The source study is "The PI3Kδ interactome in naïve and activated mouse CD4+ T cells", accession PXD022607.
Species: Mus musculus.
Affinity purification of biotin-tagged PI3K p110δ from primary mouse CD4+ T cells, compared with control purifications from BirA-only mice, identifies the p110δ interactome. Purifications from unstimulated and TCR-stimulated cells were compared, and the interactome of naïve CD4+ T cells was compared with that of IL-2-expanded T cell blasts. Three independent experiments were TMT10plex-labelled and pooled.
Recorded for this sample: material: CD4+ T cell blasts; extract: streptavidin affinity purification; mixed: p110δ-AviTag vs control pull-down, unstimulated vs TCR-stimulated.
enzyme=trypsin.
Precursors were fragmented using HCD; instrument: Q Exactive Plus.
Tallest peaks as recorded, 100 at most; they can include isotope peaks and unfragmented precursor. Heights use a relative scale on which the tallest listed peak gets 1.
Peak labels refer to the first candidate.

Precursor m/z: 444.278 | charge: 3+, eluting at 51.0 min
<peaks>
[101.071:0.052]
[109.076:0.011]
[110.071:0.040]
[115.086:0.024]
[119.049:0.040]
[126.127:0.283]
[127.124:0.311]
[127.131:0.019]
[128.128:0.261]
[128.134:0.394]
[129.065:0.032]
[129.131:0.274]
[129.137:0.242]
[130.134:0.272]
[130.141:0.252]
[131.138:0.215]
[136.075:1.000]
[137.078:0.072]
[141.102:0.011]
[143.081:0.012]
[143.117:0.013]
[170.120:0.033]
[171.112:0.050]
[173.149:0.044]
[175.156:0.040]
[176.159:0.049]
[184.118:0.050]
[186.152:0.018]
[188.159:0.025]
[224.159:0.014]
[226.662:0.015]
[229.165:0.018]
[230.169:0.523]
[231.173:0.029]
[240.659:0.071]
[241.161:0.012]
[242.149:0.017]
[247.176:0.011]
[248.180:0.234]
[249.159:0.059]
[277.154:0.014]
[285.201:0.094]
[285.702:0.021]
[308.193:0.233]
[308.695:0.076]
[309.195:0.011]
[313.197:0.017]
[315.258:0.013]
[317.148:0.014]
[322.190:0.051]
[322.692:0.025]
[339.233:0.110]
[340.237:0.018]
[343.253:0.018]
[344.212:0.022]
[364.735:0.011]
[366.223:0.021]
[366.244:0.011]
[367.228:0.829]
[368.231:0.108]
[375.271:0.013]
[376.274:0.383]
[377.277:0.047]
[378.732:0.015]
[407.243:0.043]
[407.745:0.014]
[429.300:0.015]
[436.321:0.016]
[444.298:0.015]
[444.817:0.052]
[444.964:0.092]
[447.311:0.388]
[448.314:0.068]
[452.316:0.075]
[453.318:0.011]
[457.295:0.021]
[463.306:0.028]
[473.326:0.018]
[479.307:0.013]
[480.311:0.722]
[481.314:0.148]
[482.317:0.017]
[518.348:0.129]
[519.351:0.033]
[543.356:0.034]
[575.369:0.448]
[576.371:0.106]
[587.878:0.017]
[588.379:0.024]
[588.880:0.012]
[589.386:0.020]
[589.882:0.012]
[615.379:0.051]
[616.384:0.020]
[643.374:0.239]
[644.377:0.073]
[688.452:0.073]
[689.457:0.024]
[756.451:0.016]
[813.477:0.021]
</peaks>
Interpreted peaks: 376.274 y1 +K[TMT6plex]; 447.311 y2 +A; 224.159 y2^2+; 518.348 y3 +A; 575.369 y4 +G; 688.452 y5 +L; 367.228 b1 +[TMT6plex]-H; 184.118 b1^2+; 480.311 b2 +L; 240.659 b2^2+; 643.374 b3 +Y; 322.190 b3^2+; 756.451 b4 +L; 378.732 b4^2+; 813.477 b5 +G; 407.243 b5^2+; 429.300 y2-H2O; 339.233 a1; 452.316 a2; 615.379 a3; 101.071 internal-GA-CO; 115.086 internal-AA-CO; 129.065 internal-GA; 143.081 internal-AA; 143.117 internal-LG-CO; 171.112 internal-LG; 242.149 internal-LGA; 249.159 internal-LY-CO; 277.154 internal-LY; 110.071 imm H; 136.075 imm Y; 230.169 intact tag; 126.127 reporter; 127.124 reporter; 127.131 reporter; 128.128 reporter; 128.134 reporter; 129.131 reporter; 129.137 reporter; 130.134 reporter; 130.141 reporter; 131.138 reporter; 137.078 imm Y 13C; 231.173 intact tag 13C; 241.161 b2^2+ 13C; 322.692 b3^2+ 13C; 340.237 a1 13C; 368.231 b1 13C; 377.277 y1 13C; 407.745 b5^2+ 13C; 448.314 y2 13C; 453.318 a2 13C; 481.314 b2 13C; 482.317 b2 13C2; 519.351 y3 13C; 576.371 y4 13C; 616.384 a3 13C; 644.377 b3 13C; 689.457 y5 13C
Assignment: [TMT6plex]-HLYLGAAK[TMT6plex]
Conf.: high, 99%
Modified residues: a TMT 6/10/11-plex tag on the N-terminus and a TMT 6/10/11-plex tag on K8
Chemical formula: C57[13C]8H105N13[15N]2O14
Calculated mass: 1329.8175 Da
Bonds covered: 7 of 7
Neutral mass: 1329.812 Da
Peptide ends: one end was not made by the enzyme
Order not fixed by the main ion series: none